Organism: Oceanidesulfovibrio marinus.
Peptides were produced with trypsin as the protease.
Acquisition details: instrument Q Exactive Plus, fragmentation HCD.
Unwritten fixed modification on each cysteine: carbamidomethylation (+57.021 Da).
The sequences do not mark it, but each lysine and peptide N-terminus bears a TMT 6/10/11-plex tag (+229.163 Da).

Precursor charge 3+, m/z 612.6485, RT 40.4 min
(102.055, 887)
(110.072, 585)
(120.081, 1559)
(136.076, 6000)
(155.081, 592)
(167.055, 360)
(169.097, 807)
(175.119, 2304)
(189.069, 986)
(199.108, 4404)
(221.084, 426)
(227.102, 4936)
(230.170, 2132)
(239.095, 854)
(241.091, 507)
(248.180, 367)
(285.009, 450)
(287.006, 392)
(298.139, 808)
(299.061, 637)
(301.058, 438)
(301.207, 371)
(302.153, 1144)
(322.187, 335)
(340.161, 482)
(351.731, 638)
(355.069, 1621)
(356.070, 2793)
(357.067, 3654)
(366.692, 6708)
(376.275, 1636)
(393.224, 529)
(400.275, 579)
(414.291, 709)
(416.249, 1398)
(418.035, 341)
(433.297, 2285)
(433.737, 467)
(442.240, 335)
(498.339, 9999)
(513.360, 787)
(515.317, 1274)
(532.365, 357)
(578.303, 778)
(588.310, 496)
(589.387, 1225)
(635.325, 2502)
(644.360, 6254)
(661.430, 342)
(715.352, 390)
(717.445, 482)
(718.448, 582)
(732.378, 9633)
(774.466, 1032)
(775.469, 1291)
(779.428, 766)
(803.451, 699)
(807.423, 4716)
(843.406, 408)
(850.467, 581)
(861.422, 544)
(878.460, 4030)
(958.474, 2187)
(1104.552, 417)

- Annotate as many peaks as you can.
    175.119 y1+
  322.187 y2+
  393.224 y3+
  578.303 y5+
  635.325 y6+
  732.378 y7+
  366.692 y7++
  861.422 y8+
  958.474 y9+
  416.249 b1+
  515.317 b2+
  644.360 b3+
  807.423 b4+
  878.460 b5+
  1104.552 b7+
  715.352 y7-NH3+
  843.406 y8-H2O+
  779.428 a4+
  850.467 a5+
  155.081 internal PG
  169.097 internal AP
  199.108 internal PE-CO
  227.102 internal PE
  298.139 internal APE
  340.161 internal PGGQ
  102.055 imm E
  120.081 imm F
  136.076 imm Y
  230.170 tag ion

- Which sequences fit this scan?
  WVEYAPEPGGQAFR
Certainty: high, 99%
Lower-ranked matches: none

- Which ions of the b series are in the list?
  b1, b2, b3, b4, b5 and b7.

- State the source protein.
  4Fe-4S dicluster domain-containing protein (E8L03_11885, A0ABX6NG82), residues 750 to 763 (other genes whose proteins hold it: 1).

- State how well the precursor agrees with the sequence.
  The deviation from the calculated m/z of 612.6475 is +1.7 ppm.